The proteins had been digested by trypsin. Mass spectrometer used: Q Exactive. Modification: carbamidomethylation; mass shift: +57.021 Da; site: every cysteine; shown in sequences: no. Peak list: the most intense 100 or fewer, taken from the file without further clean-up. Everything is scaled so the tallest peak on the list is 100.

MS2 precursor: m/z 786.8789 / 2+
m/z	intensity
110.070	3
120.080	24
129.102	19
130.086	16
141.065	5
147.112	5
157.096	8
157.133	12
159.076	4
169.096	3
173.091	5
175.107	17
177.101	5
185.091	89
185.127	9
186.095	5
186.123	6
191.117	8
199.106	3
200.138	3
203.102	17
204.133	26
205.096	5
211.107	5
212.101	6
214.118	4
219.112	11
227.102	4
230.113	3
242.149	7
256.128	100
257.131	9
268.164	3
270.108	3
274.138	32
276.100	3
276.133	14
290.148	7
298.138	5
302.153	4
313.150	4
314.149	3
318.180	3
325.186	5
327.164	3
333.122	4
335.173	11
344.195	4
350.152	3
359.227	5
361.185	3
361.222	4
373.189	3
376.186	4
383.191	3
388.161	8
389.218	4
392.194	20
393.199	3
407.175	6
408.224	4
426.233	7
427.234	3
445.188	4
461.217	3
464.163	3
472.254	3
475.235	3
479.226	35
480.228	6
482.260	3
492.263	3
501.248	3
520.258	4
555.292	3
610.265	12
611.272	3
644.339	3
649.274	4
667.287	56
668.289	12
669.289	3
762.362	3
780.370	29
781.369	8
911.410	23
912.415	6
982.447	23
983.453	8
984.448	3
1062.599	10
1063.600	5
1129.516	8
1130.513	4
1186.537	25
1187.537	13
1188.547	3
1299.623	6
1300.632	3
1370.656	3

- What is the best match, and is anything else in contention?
  1. TTALGFAMIGMSGMGK, confident

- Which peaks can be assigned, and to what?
  - y1, 147.11
- y2, 204.13
- y3, 335.17
- y4, 392.19
- y5, 479.23
- y6, 610.27
- y7, 667.29
- y8, 780.37
- y9, 911.41
- y10, 982.45
- y11, 1129.52
- y12, 1186.54
- y13, 1299.62
- y14, 1370.66
- b2, 203.10
- b3, 274.14
- y1-18, 129.10
- y1-17, 130.09
- y2-18, 186.12
- y5-18, 461.22
- y7-18, 649.27
- y8-18, 762.36
- b2-18, 185.09
- b3-18, 256.13
- b5-18, 426.23
- b7-18, 644.34
- a2, 175.11
- internal-AL-28, 157.13
- internal-TA, 173.09
- internal-GF-28, 177.10
- internal-AL, 185.13
- internal-FA-28, 191.12
- internal-GF, 205.10
- internal-FA, 219.11
- internal-ALG, 242.15
- internal-GMS, 276.10
- internal-GFA, 276.13
- internal-MIG, 302.15
- internal-LGF, 318.18
- internal-GMSG, 333.12
- internal-FAM, 350.15
- internal-AMIG, 373.19
- internal-ALGF, 389.22
- internal-GFAM, 407.18
- imm. F, 120.08
- b2-18 iso1, 186.10
- b3-18 iso1, 257.13
- y4 iso1, 393.20
- b5-18 iso1, 427.23
- y5 iso1, 480.23
- y6 iso1, 611.27
- y7 iso1, 668.29
- y7 iso2, 669.29
- y8 iso1, 781.37
- y9 iso1, 912.42
- y10 iso1, 983.45
- y10 iso2, 984.45
- y11 iso1, 1130.51
- y12 iso1, 1187.54
- y12 iso2, 1188.55
- y13 iso1, 1300.63

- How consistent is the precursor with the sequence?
  The error is -4.9 ppm, given a calculated m/z of 786.8828.

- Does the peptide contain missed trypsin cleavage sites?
  Count: 0.

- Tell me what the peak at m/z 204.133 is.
  m/z 204.133 corresponds to y2, i.e. the last 2 residues (GK), charge 1+.